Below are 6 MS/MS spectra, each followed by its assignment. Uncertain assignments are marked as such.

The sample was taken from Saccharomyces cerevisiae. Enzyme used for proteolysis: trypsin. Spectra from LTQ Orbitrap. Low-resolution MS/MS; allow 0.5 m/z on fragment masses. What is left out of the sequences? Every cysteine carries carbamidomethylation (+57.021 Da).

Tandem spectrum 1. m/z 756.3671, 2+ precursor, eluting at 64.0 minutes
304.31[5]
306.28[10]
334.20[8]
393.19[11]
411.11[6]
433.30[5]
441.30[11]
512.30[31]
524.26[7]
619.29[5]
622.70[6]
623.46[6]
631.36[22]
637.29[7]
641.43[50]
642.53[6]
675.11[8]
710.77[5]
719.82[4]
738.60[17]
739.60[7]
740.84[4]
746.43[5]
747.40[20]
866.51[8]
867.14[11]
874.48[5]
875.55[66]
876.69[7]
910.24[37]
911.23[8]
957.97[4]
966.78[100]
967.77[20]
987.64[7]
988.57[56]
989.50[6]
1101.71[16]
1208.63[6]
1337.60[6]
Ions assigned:
ion	m/z
b3-H2O	393.19
b3	411.11
b4	524.26
b5-H2O	619.29
y10 2+	631.36
b5	637.29
y11 2+	675.11
parent-H2O 2+	747.40
y7	875.55
y7 M+1	876.69
y8	988.57
y8 M+1	989.50
y9	1101.71
Potential peptides:
#1 YSCIILDEAHER(+6) (high)

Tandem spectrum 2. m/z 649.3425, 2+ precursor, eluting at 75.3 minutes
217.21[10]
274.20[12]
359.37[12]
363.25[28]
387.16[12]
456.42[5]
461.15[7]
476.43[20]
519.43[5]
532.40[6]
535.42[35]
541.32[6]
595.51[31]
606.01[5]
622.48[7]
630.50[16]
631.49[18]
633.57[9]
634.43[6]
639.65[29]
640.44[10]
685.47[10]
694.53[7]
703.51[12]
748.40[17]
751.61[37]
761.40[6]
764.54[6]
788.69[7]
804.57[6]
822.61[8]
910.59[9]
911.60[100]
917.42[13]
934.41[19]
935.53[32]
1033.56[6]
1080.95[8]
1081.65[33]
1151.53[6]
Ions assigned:
ion	m/z
b2	217.21
b3	274.20
a4	359.37
b4	387.16
y8 2+	456.42
a5	519.43
y10-H2O 2+	532.40
y10 2+	541.32
y5	595.51
y11 2+	606.01
b7-H2O	685.47
y6	694.53
b7	703.51
y7	751.61
y8	911.60
y10	1081.65
Potential peptides:
#1 SEGICGVLITDK(+6) (very high)

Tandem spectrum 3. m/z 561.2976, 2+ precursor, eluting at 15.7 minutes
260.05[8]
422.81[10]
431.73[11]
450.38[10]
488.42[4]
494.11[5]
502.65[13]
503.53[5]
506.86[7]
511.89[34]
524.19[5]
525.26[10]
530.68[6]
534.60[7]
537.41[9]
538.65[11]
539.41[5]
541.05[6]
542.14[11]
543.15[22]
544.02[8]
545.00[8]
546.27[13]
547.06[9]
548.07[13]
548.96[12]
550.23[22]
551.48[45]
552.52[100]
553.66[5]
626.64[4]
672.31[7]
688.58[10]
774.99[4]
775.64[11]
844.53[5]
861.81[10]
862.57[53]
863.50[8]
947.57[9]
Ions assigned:
ion	m/z
b2	260.05
y8 2+	431.73
y4	450.38
y9 2+	511.89
y5-NH3	534.60
y5	551.48
parent-H2O 2+	552.52
b6	672.31
y6	688.58
y7	775.64
y8-H2O	844.53
y8	862.57
y8 M+1	863.50
Potential peptides:
#1 VCSSHTGLVR(+6) (very high)

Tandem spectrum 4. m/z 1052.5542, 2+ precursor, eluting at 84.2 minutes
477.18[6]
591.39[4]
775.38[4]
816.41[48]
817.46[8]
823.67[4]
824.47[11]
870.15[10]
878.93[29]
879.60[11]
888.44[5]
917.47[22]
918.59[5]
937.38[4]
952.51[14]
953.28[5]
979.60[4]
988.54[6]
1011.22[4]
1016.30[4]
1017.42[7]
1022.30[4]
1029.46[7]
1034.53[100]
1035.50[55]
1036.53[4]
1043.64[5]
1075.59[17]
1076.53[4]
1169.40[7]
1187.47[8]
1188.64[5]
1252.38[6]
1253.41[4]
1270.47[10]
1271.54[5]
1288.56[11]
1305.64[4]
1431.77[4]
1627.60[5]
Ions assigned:
ion	m/z
y4	477.18
y5	591.39
y7	816.41
y7 M+1	817.46
y16-H2O 2+	870.15
y16 2+	878.93
a8	888.44
y8	917.47
y8 M+1	918.59
y17 2+	952.51
y9	988.54
b9	1029.46
parent-H2O 2+	1043.64
y10	1075.59
y10 M+1	1076.53
b11-H2O	1169.40
b11	1187.47
b12-H2O	1270.47
b12	1288.56
y13	1431.77
Potential peptides:
#1 VTFPIDQDISATPQNPNLK(+6) (very high)

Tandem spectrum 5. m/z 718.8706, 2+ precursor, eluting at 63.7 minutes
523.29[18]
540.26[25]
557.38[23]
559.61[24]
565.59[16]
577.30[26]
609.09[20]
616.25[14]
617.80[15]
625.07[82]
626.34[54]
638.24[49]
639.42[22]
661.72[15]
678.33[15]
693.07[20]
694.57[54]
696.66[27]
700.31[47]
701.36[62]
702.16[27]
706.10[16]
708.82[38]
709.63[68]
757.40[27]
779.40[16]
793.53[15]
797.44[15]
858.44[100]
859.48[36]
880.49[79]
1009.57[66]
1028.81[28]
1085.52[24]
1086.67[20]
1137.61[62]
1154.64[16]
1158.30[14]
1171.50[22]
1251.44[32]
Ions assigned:
ion	m/z
b5-NH3	540.26
b5	557.38
a6	616.25
y11 2+	626.34
y6	694.57
parent-H2O 2+	709.63
y7	793.53
y8	880.49
y9	1009.57
y10	1137.61
b11	1171.50
Potential peptides:
#1 NANQESVEEAVLK(+6) (very high)

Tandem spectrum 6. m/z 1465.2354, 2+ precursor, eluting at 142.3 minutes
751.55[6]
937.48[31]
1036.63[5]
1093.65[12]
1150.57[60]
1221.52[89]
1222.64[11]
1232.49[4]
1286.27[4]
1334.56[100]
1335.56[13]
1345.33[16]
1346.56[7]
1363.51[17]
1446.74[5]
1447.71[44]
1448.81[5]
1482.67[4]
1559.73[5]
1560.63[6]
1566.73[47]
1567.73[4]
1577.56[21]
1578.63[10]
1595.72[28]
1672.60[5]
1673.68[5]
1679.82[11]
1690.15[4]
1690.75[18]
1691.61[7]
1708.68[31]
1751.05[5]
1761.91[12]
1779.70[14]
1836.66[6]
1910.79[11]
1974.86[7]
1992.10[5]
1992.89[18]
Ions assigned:
ion	m/z
b12-H2O	1232.49
y26 2+	1286.27
b13-H2O	1345.33
b13	1363.51
y16	1566.73
y16 M+1	1567.73
y17	1679.82
y18	1751.05
y19	1910.79
Potential peptides:
#1 NMITGTSQADCAILIIAGGVGEFEAGISK(+6) (low)
#2 STGSYIAGTNGTSNGLIPM(ox)IRVFNNTAR selected as M+1 (very low)
The fragments do not clearly separate these candidates.